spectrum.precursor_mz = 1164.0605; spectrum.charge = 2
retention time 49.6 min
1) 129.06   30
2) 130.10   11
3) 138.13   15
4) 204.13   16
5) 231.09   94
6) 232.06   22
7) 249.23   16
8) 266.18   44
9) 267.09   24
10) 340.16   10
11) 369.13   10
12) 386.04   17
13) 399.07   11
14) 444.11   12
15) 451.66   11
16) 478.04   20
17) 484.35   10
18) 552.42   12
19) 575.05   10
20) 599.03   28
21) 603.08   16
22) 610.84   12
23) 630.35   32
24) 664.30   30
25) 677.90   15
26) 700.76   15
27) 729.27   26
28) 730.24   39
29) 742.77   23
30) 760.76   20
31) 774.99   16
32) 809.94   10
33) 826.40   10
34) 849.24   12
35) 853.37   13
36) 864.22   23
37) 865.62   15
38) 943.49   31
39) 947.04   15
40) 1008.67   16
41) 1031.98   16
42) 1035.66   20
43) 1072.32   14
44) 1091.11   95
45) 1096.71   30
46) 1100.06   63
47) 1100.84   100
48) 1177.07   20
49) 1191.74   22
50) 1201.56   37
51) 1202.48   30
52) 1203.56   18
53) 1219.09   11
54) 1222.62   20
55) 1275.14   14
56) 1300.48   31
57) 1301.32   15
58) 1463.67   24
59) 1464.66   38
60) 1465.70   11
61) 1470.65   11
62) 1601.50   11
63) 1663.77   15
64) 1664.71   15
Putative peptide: KHPDADSLYVEEVDVGEATPR
Confidence: near certain
PTMs: none | Calculated monoisotopic mass: 2326.1077 Da | Precursor error: -0.5 ppm | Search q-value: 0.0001 | Neutral mass: 2326.106 Da | Order not shown by the fragments: P3-D6, S7-L8, V13-D14, G16-E17, A18-R21
Peaks accounted for: 249.23 (b2-17), 266.18 (b2), 444.11 (y4), 630.35 (y6), 664.30 (b6), 729.27 (y7), 826.40 (y8-18), 943.49 (y9), 1031.98 (y19^2+), 1091.11 (y20-18^2+), 1100.06 (y20^2+), 1201.56 (y11), 1202.48 (y11 isotope), 1300.48 (y12), 1301.32 (y12 isotope), 1463.67 (y13), 1663.77 (y15), 1664.71 (y15 isotope)

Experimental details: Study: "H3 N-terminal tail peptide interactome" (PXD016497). The sample material stems from Xenopus laevis. Sample details: material: egg extract; extract: biotinylated H3.3 N-terminal tail peptide pull-down, streptavidin beads. The protease here was trypsin. Setup: Orbitrap Fusion, HCD. Expect fragment mass errors of up to 0.5 m/z.